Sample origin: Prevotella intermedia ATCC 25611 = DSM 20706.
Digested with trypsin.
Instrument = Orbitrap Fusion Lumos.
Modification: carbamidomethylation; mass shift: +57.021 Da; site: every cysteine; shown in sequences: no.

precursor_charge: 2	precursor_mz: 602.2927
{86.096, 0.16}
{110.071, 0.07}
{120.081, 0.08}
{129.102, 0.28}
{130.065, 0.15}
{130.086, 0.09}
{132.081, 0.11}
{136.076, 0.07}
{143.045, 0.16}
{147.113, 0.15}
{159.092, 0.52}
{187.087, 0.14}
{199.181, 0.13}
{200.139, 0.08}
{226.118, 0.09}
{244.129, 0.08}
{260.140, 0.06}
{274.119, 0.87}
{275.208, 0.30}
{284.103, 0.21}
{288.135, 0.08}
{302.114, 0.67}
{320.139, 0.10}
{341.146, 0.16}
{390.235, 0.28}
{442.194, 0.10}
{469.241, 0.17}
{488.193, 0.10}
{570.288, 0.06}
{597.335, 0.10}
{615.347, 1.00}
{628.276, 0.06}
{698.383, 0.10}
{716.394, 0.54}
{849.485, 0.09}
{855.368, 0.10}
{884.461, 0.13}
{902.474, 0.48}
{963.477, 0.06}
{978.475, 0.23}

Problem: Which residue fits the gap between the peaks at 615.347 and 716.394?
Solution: The gap comes to 101.047. The residue that fits is threonine (T), residue mass 101.048.

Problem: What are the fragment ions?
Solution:
147.11 y1
275.21 y2
390.24 y3
615.35 y5
716.39 y6
902.47 y7
302.11 b2
488.19 b3
129.10 y1-H2O
130.09 y1-NH3
597.34 y5-H2O
698.38 y6-H2O
884.46 y7-H2O
284.10 b2-H2O
274.12 a2
226.12 PQ internal
244.13 DK internal
260.14 WT-CO internal
288.14 WT internal
341.15 PQD internal
442.19 TPQD internal
469.24 PQDK internal
159.09 W immonium

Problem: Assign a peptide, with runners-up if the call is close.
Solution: DWWTPQDKK 0.99

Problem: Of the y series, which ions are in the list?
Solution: y1, y2, y3, y5, y6 and y7.